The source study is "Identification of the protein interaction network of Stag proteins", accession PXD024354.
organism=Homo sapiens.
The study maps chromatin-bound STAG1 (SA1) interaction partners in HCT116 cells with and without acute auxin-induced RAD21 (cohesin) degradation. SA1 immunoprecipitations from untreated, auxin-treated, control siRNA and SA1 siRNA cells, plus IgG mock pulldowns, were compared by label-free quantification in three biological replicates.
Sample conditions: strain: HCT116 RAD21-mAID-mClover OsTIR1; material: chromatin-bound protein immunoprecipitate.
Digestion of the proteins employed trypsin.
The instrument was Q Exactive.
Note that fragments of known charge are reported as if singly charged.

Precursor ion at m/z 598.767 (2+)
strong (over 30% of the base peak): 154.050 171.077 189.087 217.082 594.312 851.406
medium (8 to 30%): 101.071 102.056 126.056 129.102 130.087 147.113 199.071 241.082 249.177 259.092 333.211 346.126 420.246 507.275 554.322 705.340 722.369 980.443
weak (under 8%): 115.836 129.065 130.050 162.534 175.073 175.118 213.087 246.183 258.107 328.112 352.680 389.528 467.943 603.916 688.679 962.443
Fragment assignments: y1 +K (147.113); y2 +V (246.183); y3 +S (333.211); y4 +S (420.246); y5 +S (507.275); y6 +S (594.312); y7 +Q (722.369); y8 +E (851.406); y9 +E (980.443); b2 +SE (217.082); b3 +E (346.126); y1-H2O (129.102); y1-NH3 (130.087); y7-NH3 (705.340); y7-H2O^2 (352.680); y9-H2O (962.443); b2-H2O (199.071); b3-H2O (328.112); a2 (189.087); int. SS (175.073); int. EE-H2O (241.082); int. EQ (258.107); int. EE (259.092); imm Q (101.071); imm E (102.056)
Candidates, best first:
* SEEEQSSSSVK 0.99
Mods: none
Chemical formula: C46H77N13O24
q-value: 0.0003
Source protein: Heterogeneous nuclear ribonucleoproteins C1/C2 (HNRNPC, P07910)
Neutral mass: 1195.519 Da